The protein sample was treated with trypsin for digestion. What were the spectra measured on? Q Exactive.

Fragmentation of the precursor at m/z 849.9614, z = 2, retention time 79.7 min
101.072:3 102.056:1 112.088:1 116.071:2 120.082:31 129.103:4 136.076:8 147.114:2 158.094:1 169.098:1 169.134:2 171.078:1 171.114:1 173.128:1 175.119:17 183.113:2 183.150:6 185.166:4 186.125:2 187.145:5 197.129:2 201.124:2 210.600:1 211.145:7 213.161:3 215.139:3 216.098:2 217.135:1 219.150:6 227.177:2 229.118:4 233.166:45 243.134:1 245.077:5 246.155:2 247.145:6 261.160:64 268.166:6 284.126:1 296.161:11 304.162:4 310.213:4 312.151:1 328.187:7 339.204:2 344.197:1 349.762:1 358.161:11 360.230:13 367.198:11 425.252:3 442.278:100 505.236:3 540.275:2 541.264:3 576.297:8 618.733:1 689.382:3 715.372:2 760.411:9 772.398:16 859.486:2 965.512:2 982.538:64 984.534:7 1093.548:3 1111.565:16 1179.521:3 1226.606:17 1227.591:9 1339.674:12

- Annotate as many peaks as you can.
  m/z 175.119: y1 +R
m/z 246.155: y2 +A
m/z 442.278: y4 +PV
m/z 715.372: y7 +GTD
m/z 772.398: y8 +G
m/z 982.538: y10 +PL
m/z 1111.565: y11 +E
m/z 1226.606: y12 +D
m/z 1339.674: y13 +L
m/z 261.160: b2 +LF
m/z 360.230: b3 +V
m/z 984.534: b9
m/z 158.094: y1-NH3
m/z 425.252: y4-NH3
m/z 540.275: y5-NH3
m/z 965.512: y10-NH3
m/z 1093.548: y11-H2O
m/z 233.166: a2
m/z 169.134: int PV-CO
m/z 171.114: int LG
m/z 183.150: int PL-CO
m/z 185.166: int VL-CO
m/z 197.129: int PV
m/z 201.124: int LD-CO
m/z 211.145: int PL
m/z 213.161: int VL
m/z 216.098: int GGT
m/z 219.150: int FV-CO
m/z 229.118: int LD
m/z 245.077: int DE
m/z 247.145: int FV
m/z 268.166: int PLG
m/z 328.187: int VLD
m/z 358.161: int LDE
m/z 541.264: int PLGGTD
m/z 102.056: imm. E
m/z 112.088: imm. R-NH3
m/z 120.082: imm. F

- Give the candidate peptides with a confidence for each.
  - LFVLDEPLGGTDPVAR (0.99)

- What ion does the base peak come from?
  Assignment for m/z 442.278: y4, i.e. the last 4 residues (PVAR), charge 1+.

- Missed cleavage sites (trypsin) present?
  The peptide contains none.